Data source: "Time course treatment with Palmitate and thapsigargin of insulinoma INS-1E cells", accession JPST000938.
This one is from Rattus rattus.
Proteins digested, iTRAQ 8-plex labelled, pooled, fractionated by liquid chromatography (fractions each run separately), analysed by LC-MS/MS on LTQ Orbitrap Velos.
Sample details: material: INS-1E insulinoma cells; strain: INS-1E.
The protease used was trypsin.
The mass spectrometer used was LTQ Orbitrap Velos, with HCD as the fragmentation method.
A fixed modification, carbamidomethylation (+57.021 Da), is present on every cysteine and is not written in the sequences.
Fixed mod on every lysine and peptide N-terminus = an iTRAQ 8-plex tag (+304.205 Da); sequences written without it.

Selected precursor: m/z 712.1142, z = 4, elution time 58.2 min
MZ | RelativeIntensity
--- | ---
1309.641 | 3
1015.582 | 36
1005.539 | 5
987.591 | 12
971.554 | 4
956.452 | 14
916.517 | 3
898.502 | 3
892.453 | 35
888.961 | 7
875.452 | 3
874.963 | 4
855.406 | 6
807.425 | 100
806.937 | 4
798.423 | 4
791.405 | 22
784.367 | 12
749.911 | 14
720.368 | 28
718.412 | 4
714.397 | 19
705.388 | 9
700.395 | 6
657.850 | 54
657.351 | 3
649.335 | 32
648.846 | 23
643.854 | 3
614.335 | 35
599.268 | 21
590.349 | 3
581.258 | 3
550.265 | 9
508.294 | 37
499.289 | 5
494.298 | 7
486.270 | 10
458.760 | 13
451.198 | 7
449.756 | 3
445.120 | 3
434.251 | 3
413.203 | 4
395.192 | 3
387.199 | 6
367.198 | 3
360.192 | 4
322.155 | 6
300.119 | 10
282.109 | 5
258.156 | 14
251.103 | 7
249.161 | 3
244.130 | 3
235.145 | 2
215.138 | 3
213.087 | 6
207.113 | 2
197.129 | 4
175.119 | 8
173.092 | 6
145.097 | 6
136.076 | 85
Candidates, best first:
* ERQPTVPDSLADYITAAYVEM[Oxidation]R - 99%
Modifications: oxidation on M21; Elemental formula: C117[13C]7H197N32[15N]O41S; Calculated monoisotopic mass: 2844.4271 Da; Error: +0.2 ppm; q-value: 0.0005; Source protein: DNA replication licensing factor MCM7 (Mcm7, A6KSS8); Protein positions: 568-589; Order not fixed by the main ion series: P4-T5, P7-D8, A17-Y18
Annotation:
136.076: imm Y
145.097: int(TA-CO)
173.092: int(TA)
175.119: y(1)
197.129: int(VP)
213.087: int(PD)
215.138: int(IT)
244.130: int(TAA)
258.156: y(2)-CH4SO
282.109: int(PDS-H2O)
300.119: int(PDS)
322.155: y(2)
387.199: y(3)-CH4SO
413.203: int(TVPD)
434.251: b(1)
449.756: b(5)-H2O^2
451.198: y(3)
458.760: b(5)^2
486.270: y(4)-CH4SO
499.289: b(6)-H2O^2
508.294: b(6)^2
550.265: y(4)
590.349: b(2)
599.268: int(PDSLAD)
614.335: b(8)^2
648.846: b(9)-H2O^2
649.335: b(9)-NH3^2
657.850: b(9)^2
700.395: b(3)-H2O
705.388: b(10)-H2O^2
714.397: b(10)^2
718.412: b(3)
720.368: y(6)-CH4SO
749.911: b(11)^2
784.367: y(6)
791.405: y(7)-CH4SO
807.425: b(12)^2
855.406: y(7)
888.961: b(13)^2
892.453: y(8)-CH4SO
898.502: b(5)-H2O
916.517: b(5)
956.452: y(8)
987.591: a(6)
1005.539: y(9)-CH4SO
1015.582: b(6)